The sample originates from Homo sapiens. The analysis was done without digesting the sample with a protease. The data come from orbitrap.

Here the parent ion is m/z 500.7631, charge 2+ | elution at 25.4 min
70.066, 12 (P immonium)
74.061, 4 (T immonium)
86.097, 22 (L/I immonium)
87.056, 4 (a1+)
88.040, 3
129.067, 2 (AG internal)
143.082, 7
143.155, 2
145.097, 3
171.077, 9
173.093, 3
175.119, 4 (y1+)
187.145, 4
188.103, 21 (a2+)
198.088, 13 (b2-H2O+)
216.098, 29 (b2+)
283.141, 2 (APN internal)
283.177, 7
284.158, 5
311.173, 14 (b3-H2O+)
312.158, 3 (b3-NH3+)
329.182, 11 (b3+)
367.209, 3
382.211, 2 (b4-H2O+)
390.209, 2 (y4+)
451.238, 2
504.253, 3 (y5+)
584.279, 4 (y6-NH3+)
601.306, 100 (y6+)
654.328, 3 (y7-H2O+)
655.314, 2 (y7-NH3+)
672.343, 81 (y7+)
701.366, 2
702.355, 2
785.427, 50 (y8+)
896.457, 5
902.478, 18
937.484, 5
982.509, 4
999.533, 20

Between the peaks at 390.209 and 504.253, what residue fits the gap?
The step is 114.044; asparagine (N) has residue mass 114.043 and matches it.

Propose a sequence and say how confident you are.
NTIAPNAGSR, 99%

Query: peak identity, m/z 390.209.
m/z 390.209 is labelled y4+, which refers to the last 4 residues (AGSR), charge 1+.

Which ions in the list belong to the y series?
y1, y4, y5, y6, y7 and y8.

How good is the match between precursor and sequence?
The m/z calculates to 500.7622, so the error is +1.9 ppm.